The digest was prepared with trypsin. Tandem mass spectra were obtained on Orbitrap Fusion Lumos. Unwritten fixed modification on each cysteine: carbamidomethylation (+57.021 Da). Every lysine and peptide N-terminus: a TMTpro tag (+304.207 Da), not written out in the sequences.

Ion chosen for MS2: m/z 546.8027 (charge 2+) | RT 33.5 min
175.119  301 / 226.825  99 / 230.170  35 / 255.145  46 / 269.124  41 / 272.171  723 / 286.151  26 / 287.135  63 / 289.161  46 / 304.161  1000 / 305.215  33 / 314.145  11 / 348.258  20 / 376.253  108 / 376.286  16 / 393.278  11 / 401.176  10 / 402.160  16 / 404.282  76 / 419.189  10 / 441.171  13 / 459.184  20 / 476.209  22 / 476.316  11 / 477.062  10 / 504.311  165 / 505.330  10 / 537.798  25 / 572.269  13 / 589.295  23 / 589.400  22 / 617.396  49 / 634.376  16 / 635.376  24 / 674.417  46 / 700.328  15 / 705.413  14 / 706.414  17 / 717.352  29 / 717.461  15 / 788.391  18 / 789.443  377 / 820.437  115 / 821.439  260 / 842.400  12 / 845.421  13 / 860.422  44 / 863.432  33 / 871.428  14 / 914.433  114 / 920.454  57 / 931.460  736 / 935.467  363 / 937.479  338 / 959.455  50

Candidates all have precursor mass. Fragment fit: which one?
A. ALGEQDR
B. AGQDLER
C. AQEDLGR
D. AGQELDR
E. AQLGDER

Choice E (AQLGDER). Totals of matched b and y ions: 3 for A, 5 for B, 5 for C, 3 for D and 11 for E.

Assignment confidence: high
Peak labels:
- 175.12: y1
- 286.15: y2-H2O
- 287.14: y2-NH3
- 304.16: y2
- 305.22: cleaved tag
- 348.26: a1
- 376.25: b1
- 401.18: y3-H2O
- 402.16: y3-NH3
- 419.19: y3
- 459.18: y4-NH3
- 476.21: y4
- 476.32: a2
- 504.31: b2
- 537.80: prec-H2O++
- 572.27: y5-NH3
- 589.30: y5
- 589.40: a3
- 617.40: b3
- 674.42: b4
- 700.33: y6-NH3
- 717.35: y6
- 789.44: b5